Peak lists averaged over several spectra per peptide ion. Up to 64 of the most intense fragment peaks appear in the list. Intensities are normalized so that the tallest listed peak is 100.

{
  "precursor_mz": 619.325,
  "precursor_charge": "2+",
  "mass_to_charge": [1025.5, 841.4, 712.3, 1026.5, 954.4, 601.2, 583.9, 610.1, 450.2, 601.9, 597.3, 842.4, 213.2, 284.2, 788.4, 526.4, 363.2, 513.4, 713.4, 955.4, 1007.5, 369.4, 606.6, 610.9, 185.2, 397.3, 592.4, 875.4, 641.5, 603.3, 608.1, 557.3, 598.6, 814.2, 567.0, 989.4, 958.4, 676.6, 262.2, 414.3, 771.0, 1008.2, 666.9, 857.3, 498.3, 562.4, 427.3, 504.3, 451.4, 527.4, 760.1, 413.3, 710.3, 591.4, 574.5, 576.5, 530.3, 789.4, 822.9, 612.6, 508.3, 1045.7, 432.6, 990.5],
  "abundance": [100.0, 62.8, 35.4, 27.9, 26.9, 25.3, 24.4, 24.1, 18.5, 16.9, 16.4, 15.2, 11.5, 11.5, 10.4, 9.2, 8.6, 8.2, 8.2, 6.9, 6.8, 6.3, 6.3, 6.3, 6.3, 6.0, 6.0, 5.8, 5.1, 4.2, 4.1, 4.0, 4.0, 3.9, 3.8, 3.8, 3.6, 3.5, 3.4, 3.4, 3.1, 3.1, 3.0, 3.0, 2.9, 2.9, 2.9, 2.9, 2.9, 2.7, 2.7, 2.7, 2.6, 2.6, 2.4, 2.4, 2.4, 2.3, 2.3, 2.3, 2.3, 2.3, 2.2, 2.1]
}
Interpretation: IVALEDFSTSR, probability 99%
Modifications: none
Molecular formula: C54H88N14O19
Intensity explained: 72%
Bond coverage: 8 of 10
Stretches of unproven order: I1-V2, S10-R11
Explained peaks: 262.2: y2; 363.2: y3; 450.2: y4; 597.3: y5; 712.3: y6; 841.4: y7; 954.4: y8; 1025.5: y9; 513.4: y9^2+; 213.2: b2; 284.2: b3; 397.3: b4; 526.4: b5; 641.5: b6; 788.4: b7; 875.4: b8; 1007.5: y9-18; 508.3: b5-18; 958.4: b9-18; 185.2: a2; 498.3: a5; 610.1: precursor-18^2+; 451.4: y4 M+1; 527.4: b5 M+1; 713.4: y6 M+1; 789.4: b7 M+1; 842.4: y7 M+1; 955.4: y8 M+1; 1026.5: y9 M+1

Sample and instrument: The sample analysed here came from Schizosaccharomyces pombe. Acquired with CID fragmentation. MS2 resolution: low (0.5 m/z tolerance).